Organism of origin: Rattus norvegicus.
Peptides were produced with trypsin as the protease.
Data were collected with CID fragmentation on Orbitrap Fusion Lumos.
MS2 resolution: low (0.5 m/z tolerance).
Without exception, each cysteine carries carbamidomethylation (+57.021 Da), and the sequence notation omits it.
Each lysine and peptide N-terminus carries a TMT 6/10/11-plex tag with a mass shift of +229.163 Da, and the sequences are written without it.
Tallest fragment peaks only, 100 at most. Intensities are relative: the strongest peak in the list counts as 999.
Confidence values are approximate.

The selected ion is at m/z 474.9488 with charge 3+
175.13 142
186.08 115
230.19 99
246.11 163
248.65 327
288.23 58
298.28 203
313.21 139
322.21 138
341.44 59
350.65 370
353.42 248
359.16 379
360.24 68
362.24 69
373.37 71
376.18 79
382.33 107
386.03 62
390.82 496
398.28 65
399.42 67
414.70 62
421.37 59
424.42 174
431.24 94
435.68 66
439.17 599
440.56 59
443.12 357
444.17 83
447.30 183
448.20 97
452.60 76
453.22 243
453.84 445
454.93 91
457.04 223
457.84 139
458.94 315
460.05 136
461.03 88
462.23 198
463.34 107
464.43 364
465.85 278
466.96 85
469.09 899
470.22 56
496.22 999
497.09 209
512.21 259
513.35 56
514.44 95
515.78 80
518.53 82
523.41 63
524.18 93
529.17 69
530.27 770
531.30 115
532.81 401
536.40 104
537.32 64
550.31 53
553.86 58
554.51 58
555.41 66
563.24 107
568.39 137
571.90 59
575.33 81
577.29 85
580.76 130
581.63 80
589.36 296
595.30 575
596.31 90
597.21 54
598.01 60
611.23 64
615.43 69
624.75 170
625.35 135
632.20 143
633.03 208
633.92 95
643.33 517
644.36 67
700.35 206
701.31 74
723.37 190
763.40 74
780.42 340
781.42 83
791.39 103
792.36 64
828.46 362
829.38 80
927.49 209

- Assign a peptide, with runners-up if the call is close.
  AAASIGQVHLAR
Estimated probability: 99%
Alternatives: n/a

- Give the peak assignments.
  175.13 [y(1)]; 246.11 [y(2)]; 248.65 [y(4)++]; 298.28 [y(5)++]; 350.65 [b(6)++]; 359.16 [y(3)]; 360.24 [y(3) isotope]; 362.24 [y(6)++]; 390.82 [y(7)++]; 414.70 [b(7)++]; 443.12 [b(3)]; 444.17 [b(3) isotope]; 447.30 [y(8)++]; 464.43 [b(8)++]; 469.09 [precursor-H2O+++]; 496.22 [y(4)]; 497.09 [y(4) isotope]; 512.21 [b(4)-H2O]; 513.35 [b(4)-H2O isotope]; 530.27 [b(4)]; 531.30 [b(4) isotope]; 532.81 [b(9)++]; 577.29 [y(5)-H2O]; 589.36 [b(10)++]; 595.30 [y(5)]; 596.31 [y(5) isotope]; 624.75 [b(11)++]; 643.33 [b(5)]; 644.36 [b(5) isotope]; 700.35 [b(6)]; 701.31 [b(6) isotope]; 723.37 [y(6)]; 763.40 [y(7)-NH3]; 780.42 [y(7)]; 781.42 [y(7) isotope]; 828.46 [b(7)]; 829.38 [b(7) isotope]; 927.49 [b(8)]

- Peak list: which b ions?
  b3, b4, b5, b6, b7, b8, b9, b10 and b11.

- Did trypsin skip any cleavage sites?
  Count: 0.